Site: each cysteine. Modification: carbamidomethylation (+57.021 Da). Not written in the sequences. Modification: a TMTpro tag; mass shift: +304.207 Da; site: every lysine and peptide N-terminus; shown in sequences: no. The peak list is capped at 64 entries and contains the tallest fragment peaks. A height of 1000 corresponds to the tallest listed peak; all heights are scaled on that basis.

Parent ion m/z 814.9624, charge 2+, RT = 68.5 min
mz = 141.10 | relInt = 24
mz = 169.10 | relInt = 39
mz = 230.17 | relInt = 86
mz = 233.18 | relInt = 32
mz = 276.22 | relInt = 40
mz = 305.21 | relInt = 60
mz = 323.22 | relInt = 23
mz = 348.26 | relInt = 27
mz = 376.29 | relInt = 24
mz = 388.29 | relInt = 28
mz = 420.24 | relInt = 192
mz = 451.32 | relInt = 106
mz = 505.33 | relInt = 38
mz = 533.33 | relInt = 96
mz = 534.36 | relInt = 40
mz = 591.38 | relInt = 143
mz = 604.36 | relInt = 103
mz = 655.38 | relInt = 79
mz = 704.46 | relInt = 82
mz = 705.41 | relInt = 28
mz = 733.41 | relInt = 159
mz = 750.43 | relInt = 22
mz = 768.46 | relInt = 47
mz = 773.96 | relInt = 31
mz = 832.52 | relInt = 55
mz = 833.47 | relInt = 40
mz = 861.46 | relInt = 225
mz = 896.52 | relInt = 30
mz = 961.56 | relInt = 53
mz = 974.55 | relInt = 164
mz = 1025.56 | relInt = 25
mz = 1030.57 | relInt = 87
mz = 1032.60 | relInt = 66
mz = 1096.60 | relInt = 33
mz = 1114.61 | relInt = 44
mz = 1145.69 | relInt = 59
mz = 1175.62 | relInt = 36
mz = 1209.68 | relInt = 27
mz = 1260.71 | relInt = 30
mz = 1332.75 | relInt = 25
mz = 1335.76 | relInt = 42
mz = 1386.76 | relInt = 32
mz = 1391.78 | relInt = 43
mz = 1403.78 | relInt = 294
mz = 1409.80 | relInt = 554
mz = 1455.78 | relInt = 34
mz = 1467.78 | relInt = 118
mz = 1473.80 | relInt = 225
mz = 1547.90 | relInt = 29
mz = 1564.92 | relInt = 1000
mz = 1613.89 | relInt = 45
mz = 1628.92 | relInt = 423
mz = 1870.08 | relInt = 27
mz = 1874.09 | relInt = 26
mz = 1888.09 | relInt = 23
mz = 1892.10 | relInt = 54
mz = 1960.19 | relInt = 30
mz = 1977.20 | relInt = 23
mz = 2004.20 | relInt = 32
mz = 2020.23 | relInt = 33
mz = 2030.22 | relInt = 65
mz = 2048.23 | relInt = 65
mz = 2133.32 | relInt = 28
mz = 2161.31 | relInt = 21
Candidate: DIAEQLGM(ox)K 0.99
Mods: oxidation on M8; Calculated monoisotopic mass: 1627.9100 Da; Precursor error: +0.1 ppm; Intensity explained: 42%; Backbone bonds with an ion: 7 of 8; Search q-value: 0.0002; Observed mass: 1627.910 Da; Order not fixed by the main ion series: G7-M8
Peak annotations: 305.21 = cleaved tag | 420.24 = b1 | 451.32 = y1 | 505.33 = a2 | 533.33 = b2 | 534.36 = y2-CH4SO | 591.38 = y3-CH4SO | 604.36 = b3 | 655.38 = y3 | 704.46 = y4-CH4SO | 705.41 = a4 | 733.41 = b4 | 768.46 = y4 | 832.52 = y5-CH4SO | 833.47 = a5 | 861.46 = b5 | 896.52 = y5 | 961.56 = y6-CH4SO | 974.55 = b6 | 1025.56 = y6 | 1032.60 = y7-CH4SO | 1096.60 = y7 | 1114.61 = b8-CH4SO | 1145.69 = y8-CH4SO | 1209.68 = y8 | 1628.92 = precursor

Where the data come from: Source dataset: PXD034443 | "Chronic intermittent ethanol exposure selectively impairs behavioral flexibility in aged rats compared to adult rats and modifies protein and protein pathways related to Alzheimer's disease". Sample origin: Rattus norvegicus. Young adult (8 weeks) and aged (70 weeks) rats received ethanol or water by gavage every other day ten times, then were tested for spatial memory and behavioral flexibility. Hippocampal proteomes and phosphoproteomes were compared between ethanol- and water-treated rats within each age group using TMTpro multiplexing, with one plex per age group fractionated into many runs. Sample conditions: material: hippocampus; time: young adult (8 weeks old at start); tmt mix: ethanol gavage and water gavage rats; fraction: 1. The peptides result from digestion with trypsin. Mass spectrometer used: Q Exactive HF.